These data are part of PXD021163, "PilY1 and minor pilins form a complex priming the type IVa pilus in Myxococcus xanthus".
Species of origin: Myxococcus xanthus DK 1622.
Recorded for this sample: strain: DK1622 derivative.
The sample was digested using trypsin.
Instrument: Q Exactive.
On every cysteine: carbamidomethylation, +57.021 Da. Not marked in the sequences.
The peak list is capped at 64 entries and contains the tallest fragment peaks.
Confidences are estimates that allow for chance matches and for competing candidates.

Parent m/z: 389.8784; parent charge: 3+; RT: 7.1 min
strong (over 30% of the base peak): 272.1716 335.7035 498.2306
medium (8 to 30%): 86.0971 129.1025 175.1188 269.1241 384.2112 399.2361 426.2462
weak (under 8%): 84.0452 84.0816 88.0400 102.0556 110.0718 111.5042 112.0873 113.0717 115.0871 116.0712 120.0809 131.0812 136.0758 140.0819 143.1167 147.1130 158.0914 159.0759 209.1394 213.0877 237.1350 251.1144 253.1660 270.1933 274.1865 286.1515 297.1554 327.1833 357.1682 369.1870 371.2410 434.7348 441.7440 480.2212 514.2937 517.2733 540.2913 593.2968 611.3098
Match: ERPDLREPR
Confidence in the match: 0.99
PTMs: none
Calculated mass: 1166.6156 Da
Intensity explained: 76%
From protein: Acyltransferase (MXAN_4028, Q1D566)
Order taken from the database: E1-R2, P3-D4
Fragment annotation:
y1 175.12
y2 272.17
y5^2+ 335.70
y7^2+ 441.74
b2 286.15
b4 498.23
b5 611.31
b6^2+ 384.21
y1-17 158.09
y4-17 540.29
b2-17 269.12
b4-18 480.22
b5-18^2+ 297.16
a1 102.06
int(PD) 213.09
int(LR) 270.19
int(RPD) 369.19
int(LRE) 399.24
immonium E-18 84.05
immonium L/I 86.10
immonium D 88.04
immonium R-17 112.09